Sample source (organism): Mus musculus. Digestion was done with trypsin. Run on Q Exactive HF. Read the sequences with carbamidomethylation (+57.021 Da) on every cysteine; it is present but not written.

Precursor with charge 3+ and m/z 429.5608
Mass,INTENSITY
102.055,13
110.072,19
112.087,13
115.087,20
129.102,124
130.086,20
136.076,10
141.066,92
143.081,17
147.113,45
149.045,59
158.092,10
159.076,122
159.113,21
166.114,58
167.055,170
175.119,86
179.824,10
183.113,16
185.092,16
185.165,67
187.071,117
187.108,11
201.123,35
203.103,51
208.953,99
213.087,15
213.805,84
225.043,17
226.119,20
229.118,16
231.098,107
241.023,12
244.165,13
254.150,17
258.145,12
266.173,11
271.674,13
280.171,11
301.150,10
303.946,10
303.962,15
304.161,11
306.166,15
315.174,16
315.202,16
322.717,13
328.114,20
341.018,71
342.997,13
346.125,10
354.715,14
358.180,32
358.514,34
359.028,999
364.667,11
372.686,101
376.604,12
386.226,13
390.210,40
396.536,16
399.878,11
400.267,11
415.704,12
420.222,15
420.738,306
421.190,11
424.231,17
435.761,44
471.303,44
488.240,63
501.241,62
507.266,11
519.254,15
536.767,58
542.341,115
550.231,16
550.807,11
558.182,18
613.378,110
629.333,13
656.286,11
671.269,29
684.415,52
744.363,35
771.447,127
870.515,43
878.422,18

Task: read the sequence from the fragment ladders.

The precursor ion (m/z 429.5608, charge 3+) has a neutral mass of 1285.661 Da.

y fragments, read from the C-terminus, starting with one water and one proton (19.018):
y1 147.113: +128.095 = K
y2 244.165: +97.052 = P
y3 400.267: +156.102 = R
y4 471.303: +71.036 = A
y5 542.341: +71.038 = A
y6 613.378: +71.037 = A
y7 684.415: +71.037 = A
y8 771.447: +87.032 = S
y9 870.515: +99.068 = V
How far from the last y ion to MH+? 416.15 = unidentified residues

These steps get as far as [416.15]VSAAAARPK, leaving the gaps open.

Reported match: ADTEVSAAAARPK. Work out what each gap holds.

416.15: ADTE, 416.154 by calculation
Its calculated mass is 1285.663 Da, and the precursor gives 1285.661.

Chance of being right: 99%
Identified fragments:
102.055: E immonium
112.087: R-NH3 immonium
129.102: y1-H2O
130.086: y1-NH3
147.113: y1
159.076: a2
187.071: b2
244.165: y2
258.145: internal VSA
271.674: y5(2+)
301.150: internal SAAA
328.114: internal DTE-H2O
346.125: internal DTE
386.226: y8(2+)
400.267: y3
435.761: y9(2+)
471.303: y4
542.341: y5
550.807: y11(2+)
613.378: y6
656.286: b7-H2O
684.415: y7
771.447: y8
870.515: y9